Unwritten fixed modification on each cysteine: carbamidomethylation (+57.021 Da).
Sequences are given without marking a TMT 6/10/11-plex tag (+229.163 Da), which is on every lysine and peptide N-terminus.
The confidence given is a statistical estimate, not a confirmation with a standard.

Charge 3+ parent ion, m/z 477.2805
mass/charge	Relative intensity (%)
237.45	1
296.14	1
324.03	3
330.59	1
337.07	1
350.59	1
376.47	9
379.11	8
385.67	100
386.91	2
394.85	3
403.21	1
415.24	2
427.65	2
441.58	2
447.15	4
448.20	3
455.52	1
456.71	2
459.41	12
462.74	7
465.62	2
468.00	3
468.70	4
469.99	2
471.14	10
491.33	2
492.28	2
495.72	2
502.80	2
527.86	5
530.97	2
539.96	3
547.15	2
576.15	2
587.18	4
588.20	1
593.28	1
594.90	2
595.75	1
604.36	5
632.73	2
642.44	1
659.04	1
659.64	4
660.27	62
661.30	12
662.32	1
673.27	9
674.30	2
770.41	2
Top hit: WMIPPEAK
Reliability: confident
Chemical formula: C62[13C]8H110N12[15N]2O15S
Precursor mass error: -0.6 ppm
Share of listed intensity explained: 70%
Bond coverage: 4 of 7
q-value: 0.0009
Precursor neutral mass: 1428.820 Da
Order not fixed by the main ion series: W1-I3, P5-E6
Ions assigned: y1 or y5-H2O++ = 376.47, b4++ = 379.11, y5++ = 385.67, y2 = 447.15, precursor-H2O+++ = 471.14, b6++ = 492.28, b7++ = 527.86, b3 = 660.27, b3 M+1 = 661.30, y4 = 673.27, y4 M+1 = 674.30

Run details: The study's record names Homo sapiens and Mus musculus. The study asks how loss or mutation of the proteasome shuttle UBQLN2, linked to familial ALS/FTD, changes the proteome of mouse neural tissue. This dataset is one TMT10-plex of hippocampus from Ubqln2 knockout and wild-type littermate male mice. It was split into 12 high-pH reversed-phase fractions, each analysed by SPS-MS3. Sample conditions: material: hippocampus; tmt channels: Ubqln2 knockout and wild type littermates mixed; method: TMT10-plex SPS-MS3, Orbitrap Fusion; fraction: 6. Proteolytic enzyme: trypsin. Fragmentation | CID. Fragments were measured at unit resolution, so match them within 0.5 m/z.